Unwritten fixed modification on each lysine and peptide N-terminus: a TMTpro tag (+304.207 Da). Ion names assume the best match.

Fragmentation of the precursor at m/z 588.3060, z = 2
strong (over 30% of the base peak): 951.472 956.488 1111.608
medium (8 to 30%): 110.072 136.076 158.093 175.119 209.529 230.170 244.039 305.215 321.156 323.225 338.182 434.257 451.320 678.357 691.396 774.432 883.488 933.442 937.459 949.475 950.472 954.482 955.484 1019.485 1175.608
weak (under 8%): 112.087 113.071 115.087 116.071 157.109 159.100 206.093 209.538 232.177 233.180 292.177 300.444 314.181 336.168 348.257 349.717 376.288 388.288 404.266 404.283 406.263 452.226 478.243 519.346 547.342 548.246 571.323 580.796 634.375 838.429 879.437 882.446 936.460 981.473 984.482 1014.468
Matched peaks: 175.12 [y1], 338.18 [y2], 434.26 [b1], 547.34 [b2], 634.38 [b3], 691.40 [b4], 838.43 [b5], 157.11 [y1-H2O], 158.09 [y1-NH3], 321.16 [y2-NH3], 478.24 [y4-CH4SO], 678.36 [y6-CH4SO], 774.43 [b5-CH4SO], 406.26 [a1], 519.35 [a2], 1175.61 [prec], 112.09 [Imm-R-NH3], 136.08 [Imm-Y], 305.22 [whole tag]
Proposed sequence: ELSGM(+15.99)YR
Reliability: 0.98
Also possible: none
Modifications: oxidation on M5
Molecular formula: C44[13C]7H83N11[15N]2O16S
Calculated mass: 1174.5977 Da
Matched intensity: 25%
Bonds covered: 6 of 6
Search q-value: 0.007
From protein: Popeye domain-containing protein 1 (POPDC1, Q8NE79)
Precursor neutral mass: 1174.597 Da
Order taken from the database: none

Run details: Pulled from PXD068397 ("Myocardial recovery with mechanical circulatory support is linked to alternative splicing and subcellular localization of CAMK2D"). The biological material was derived from Homo sapiens. Heart tissue reduced/alkylated (TCEP, chloroacetamide), SP3 Lys-C/trypsin digestion, TiO2 then Fe-NTA phosphopeptide enrichment, TMTpro labelling, high-pH reversed-phase fractionation into 12 fractions, nanoLC C18 on Q Exactive HF-X, DDA top15 HCD. The proteins were cleaved with trypsin. Run on Q Exactive HF-X. Charge deconvolution was applied to those fragments whose charge was readable.